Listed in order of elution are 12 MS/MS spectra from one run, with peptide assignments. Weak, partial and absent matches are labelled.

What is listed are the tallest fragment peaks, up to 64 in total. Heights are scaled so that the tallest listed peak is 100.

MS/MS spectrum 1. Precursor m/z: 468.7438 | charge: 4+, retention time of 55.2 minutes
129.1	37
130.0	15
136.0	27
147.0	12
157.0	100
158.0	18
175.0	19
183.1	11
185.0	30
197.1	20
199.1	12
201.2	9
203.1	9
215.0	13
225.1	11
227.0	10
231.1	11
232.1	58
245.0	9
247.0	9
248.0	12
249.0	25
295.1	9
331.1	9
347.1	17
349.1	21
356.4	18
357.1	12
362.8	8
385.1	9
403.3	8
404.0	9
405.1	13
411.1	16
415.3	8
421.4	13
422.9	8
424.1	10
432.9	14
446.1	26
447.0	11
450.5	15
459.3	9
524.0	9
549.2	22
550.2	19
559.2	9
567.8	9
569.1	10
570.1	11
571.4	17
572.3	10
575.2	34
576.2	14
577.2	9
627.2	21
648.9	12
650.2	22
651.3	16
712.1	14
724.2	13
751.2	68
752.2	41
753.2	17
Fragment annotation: none made
Best match: unassigned

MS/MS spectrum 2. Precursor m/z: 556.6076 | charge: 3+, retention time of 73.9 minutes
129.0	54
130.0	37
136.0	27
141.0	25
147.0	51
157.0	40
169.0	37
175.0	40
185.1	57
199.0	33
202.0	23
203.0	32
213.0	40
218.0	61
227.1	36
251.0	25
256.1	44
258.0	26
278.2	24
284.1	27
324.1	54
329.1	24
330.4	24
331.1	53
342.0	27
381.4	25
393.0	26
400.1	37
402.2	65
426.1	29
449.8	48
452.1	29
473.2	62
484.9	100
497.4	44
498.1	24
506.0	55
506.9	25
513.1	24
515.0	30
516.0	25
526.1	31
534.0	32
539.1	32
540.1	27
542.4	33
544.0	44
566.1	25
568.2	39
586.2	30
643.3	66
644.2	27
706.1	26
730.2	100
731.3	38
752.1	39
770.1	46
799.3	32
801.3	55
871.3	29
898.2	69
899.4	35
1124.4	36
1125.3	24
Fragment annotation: {"y8": 730.2, "y10": 898.2, "y7": 643.3, "y4": 402.2, "y5": 473.2, "y2": 218.0, "y9": 801.3, "y3": 331.1, "y1": 147.0, "y10^2+": 449.8, "b7": 770.1, "b5": 544.0, "a2": 175.0, "y6-18": 568.2, "y8 13C": 731.3, "y12": 1124.4, "y10 13C": 899.4, "b2": 203.0, "y6": 586.2, "y7 13C": 644.2, "b10^2+": 513.1, "y12 13C": 1125.3}
Best match: SN(+0.98)M(+15.99)GHPEPASGLAALAK - 90%
Source protein: Fatty acid synthase (FASN, P49327) | Protein positions: 327-343

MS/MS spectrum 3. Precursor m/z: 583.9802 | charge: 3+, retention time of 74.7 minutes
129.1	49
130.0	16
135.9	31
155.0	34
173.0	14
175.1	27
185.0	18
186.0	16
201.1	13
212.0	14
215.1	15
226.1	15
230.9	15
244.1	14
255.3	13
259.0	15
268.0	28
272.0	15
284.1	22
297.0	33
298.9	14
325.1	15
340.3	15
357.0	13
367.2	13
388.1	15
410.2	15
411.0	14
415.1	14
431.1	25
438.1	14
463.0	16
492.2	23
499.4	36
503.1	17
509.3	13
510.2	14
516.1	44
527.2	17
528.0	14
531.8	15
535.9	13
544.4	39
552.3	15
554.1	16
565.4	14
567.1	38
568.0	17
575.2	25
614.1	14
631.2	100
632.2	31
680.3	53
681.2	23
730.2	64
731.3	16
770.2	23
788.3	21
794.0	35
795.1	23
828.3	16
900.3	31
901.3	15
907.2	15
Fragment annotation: {"y6": 680.3, "y5": 567.1, "y1": 175.1, "y6 13C": 681.2, "y4-18": 492.2, "b14^2+": 788.3, "y5 13C": 568.0, "b7": 828.3, "b2-17": 226.1, "y2": 272.0, "a2": 215.1, "y4": 510.2, "b9^2+": 535.9}
Best match: KNQTLQN(+0.98)EILGHTPR - 50% / KN(+0.98)QTLQNEILGHTPR - 35%
Too few site-determining ions to place the modification firmly.
Source protein: Spectrin beta chain, erythrocytic (SPTB, P11277) | Protein positions: 1519-1533

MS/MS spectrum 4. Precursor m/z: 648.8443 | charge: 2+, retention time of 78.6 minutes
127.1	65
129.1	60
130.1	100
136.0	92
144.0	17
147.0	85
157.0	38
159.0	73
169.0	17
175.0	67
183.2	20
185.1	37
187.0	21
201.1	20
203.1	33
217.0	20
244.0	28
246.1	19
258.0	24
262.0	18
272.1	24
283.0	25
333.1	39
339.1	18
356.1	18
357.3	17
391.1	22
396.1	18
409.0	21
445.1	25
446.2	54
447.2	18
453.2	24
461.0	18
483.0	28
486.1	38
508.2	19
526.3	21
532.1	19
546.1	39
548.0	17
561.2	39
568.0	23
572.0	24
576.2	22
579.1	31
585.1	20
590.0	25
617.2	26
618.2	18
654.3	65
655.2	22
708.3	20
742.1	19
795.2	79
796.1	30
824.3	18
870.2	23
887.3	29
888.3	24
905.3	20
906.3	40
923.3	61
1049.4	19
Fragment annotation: none made
Best match: unidentified

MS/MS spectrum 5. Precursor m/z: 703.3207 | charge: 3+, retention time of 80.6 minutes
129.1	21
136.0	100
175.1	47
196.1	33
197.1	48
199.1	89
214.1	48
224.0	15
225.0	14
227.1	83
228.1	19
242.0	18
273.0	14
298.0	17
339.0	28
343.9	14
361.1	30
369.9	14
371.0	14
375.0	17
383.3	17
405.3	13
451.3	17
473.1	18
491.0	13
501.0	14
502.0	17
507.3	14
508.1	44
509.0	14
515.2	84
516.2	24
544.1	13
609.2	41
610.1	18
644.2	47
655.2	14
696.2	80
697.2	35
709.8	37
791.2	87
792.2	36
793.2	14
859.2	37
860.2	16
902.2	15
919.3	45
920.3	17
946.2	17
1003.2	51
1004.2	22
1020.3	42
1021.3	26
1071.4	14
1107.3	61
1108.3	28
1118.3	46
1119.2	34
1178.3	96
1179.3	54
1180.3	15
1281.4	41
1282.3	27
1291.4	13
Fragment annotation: none made
Best match: unidentified

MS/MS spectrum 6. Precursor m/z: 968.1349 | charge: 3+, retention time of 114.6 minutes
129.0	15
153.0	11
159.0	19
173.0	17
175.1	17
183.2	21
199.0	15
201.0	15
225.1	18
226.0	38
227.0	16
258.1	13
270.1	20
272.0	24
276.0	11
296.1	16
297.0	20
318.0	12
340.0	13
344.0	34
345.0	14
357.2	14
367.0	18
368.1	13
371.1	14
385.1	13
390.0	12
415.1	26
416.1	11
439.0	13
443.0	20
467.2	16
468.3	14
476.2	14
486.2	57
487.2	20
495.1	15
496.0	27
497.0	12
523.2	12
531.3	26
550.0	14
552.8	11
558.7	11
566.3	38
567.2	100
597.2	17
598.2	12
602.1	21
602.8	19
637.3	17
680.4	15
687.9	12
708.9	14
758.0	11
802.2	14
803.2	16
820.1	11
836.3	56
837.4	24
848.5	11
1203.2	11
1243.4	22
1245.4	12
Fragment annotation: {"b6": 567.2, "y4": 486.2, "b9": 836.3, "b11^2+": 531.3, "b9 13C": 837.4, "y11": 1243.4, "y4 13C": 487.2, "b4": 367.0, "b2": 225.1, "b10^2+": 467.2, "b3": 296.1, "y1-18": 129.0, "y2": 276.0}
Best match: SHAAEAPGDPQAAASLLAPMDVGEEPLEK at M+1 - 90%
Source protein: Ectonucleotide pyrophosphatase/phosphodiesterase family member 1 (ENPP1, P22413) | Protein positions: 34-62

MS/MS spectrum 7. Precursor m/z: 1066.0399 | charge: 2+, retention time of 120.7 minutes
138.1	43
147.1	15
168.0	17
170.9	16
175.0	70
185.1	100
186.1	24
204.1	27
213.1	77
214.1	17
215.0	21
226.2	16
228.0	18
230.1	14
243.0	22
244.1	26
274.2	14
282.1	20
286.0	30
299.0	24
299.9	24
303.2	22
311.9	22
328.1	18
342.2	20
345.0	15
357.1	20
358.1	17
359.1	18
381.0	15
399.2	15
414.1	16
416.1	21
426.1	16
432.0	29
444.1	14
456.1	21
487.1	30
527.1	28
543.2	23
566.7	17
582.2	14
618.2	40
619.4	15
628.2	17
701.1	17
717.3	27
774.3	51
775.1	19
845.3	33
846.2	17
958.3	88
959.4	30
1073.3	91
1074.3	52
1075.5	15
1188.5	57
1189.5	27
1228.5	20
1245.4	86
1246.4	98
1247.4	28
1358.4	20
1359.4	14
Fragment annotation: {"a2": 185.1, "y10": 1073.3, "y9": 958.3, "y12": 1245.4, "b2": 213.1, "y1": 175.0, "y11": 1188.5, "y10 13C": 1074.3, "y7": 774.3, "y5": 618.2, "y8": 845.3, "y9 13C": 959.4, "y2-17": 286.0, "y4": 487.1, "y6": 717.3, "y11 13C": 1189.5, "y2": 303.2, "y3": 416.1, "b3": 342.2, "y13": 1358.4, "y12-17": 1228.5, "y7 13C": 775.1, "y8 13C": 846.2, "y5 13C": 619.4, "y13 13C": 1359.4}
Best match: VIESTQDLGN(+0.98)DLAGVMALQR - 90%
Source protein: Spectrin beta chain, non-erythrocytic 1 (SPTBN1, Q01082) | Protein positions: 977-996

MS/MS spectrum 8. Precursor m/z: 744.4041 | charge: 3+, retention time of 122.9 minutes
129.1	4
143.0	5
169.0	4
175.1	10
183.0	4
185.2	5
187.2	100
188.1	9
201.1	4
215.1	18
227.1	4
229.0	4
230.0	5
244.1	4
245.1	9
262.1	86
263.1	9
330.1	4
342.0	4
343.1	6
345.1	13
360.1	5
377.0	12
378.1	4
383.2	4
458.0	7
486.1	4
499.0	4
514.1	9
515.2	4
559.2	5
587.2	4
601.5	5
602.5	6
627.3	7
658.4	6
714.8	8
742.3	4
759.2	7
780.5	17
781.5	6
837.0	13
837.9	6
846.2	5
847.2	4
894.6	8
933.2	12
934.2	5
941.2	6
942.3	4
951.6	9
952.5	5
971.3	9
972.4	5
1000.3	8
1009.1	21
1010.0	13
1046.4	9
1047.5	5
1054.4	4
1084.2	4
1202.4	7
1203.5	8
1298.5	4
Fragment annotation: none made
Best match: not identified

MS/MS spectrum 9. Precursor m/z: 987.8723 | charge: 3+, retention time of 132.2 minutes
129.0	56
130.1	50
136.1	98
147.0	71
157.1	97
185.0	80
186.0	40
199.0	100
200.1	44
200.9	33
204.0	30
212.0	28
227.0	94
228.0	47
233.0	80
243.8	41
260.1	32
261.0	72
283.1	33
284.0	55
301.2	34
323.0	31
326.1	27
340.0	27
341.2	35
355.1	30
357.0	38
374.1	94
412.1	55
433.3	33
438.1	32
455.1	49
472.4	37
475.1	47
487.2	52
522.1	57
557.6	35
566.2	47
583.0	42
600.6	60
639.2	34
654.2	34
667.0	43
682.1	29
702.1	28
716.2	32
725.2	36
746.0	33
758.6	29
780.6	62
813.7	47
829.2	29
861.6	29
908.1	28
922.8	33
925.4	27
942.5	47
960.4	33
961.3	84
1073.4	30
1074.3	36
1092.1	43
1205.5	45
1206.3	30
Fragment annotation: {"Imm-Y": 136.1, "b1": 157.1, "y3": 374.1, "y1": 147.0, "y13^2+": 780.6, "a1 or y1-18": 129.0, "y4": 487.2, "y10": 1205.5, "b3": 341.2, "b4": 438.1, "y2": 260.1, "y9-17": 1073.4, "y10 13C": 1206.3, "y14^2+": 861.6, "b12^2+": 702.1}
Best match: (+43.01)-LAIPEGKQVFLYPEKDEPTYILNIK - 90%
Source protein: Apolipoprotein B-100 (APOB, P04114) | Protein positions: 133-157

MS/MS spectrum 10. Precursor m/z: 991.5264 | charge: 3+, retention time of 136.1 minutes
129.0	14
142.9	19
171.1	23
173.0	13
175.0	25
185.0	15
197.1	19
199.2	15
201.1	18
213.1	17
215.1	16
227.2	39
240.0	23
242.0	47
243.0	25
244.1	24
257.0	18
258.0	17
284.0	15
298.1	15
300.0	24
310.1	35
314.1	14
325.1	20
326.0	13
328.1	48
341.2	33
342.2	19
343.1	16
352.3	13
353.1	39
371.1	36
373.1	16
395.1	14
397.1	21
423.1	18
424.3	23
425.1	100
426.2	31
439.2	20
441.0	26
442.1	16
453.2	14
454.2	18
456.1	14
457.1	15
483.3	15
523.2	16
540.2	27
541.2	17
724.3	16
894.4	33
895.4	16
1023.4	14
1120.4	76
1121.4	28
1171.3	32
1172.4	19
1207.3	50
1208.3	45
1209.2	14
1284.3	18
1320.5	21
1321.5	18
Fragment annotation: {"y3": 425.1, "y10": 1120.4, "b3": 242.0, "b4-18": 353.1, "b4": 371.1, "y8": 894.4, "y3 13C": 426.2, "y10 13C": 1121.4, "y4": 540.2, "y1": 175.0, "y3^2+": 213.1, "b6-18 or y4-17": 523.2, "y8 13C": 895.4, "y6": 724.3, "b2": 129.0, "y9": 1023.4}
Best match: AGLELGAEPETIVN(+0.98)SGLISPEGLAIDHIR - 40% / other - 60%

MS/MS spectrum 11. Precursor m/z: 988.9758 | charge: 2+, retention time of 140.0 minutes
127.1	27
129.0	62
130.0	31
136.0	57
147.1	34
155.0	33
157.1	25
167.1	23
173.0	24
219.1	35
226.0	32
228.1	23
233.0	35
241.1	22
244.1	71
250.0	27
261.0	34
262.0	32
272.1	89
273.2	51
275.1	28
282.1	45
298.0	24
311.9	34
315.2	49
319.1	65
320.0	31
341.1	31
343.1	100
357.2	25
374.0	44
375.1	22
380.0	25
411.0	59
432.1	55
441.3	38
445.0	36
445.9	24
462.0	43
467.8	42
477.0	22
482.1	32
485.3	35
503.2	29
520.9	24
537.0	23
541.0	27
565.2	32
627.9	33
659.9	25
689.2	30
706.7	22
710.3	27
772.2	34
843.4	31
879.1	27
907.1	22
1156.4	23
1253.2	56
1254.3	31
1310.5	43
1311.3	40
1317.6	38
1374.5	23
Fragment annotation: {"b4": 343.1, "b3": 272.1, "a3": 244.1, "y3": 319.1, "y1-18": 129.0, "y4": 432.1, "y12": 1317.6, "y1": 147.1, "b2-18": 155.0, "y5": 503.2, "b2": 173.0, "y13": 1374.5}
Best match: N(+0.98)GVAFLGPPSEAM(+15.99)WALGDK - 95%
Source protein: Acetyl-CoA carboxylase 2 (ACACB, O00763) | Protein positions: 367-385

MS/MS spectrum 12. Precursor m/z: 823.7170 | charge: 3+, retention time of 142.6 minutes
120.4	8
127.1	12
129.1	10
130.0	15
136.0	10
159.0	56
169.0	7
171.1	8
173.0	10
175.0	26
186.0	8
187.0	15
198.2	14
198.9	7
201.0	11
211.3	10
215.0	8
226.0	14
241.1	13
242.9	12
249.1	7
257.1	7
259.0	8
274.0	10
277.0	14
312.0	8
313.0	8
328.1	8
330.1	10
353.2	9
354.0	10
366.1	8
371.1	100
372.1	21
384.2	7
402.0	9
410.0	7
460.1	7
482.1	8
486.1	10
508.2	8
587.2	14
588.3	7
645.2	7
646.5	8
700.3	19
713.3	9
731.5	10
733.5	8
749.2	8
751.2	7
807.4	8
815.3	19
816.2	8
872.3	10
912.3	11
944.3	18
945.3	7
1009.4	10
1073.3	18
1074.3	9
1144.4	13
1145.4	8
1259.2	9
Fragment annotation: {"y3": 371.1, "Imm-W": 159.0, "y1": 175.0, "y3 13C": 372.1, "y6": 700.3, "y7": 815.3, "y8": 944.3, "y9": 1073.3, "y5": 587.2, "b2-17": 226.0, "y10": 1144.4, "b2": 242.9, "b4^2+": 201.0, "y2": 274.0, "y4": 486.1, "b3": 330.1, "y9 13C": 1074.3, "y3-18": 353.2, "b3-18": 312.0, "y3^2+": 186.0, "y7 13C": 816.2, "b7": 749.2, "a2": 215.0, "y10 13C": 1145.4, "y8 13C": 945.3, "y2-17": 257.1, "b6-17": 645.2, "b4-17": 384.2}
Best match: (+43.01)-KASAFNSWFENAEEDLTDPVR - 70% / K(+43.01)ASAFNSWFENAEEDLTDPVR - 20%
Too few site-determining ions to place the modification firmly.
Source protein: Spectrin alpha chain, non-erythrocytic 1 (SPTAN1, Q13813) | Protein positions: 2099-2119

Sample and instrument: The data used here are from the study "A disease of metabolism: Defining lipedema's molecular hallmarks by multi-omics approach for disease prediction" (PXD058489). Source organism: Homo sapiens. Recorded for this sample: run type: fraction series; material: subcutaneous adipose tissue; fraction: gel slice 1. Protein cleavage by trypsin. Note that the instrument was Orbitrap Fusion Lumos. Fragment masses are of low resolution, good to about 0.5 m/z.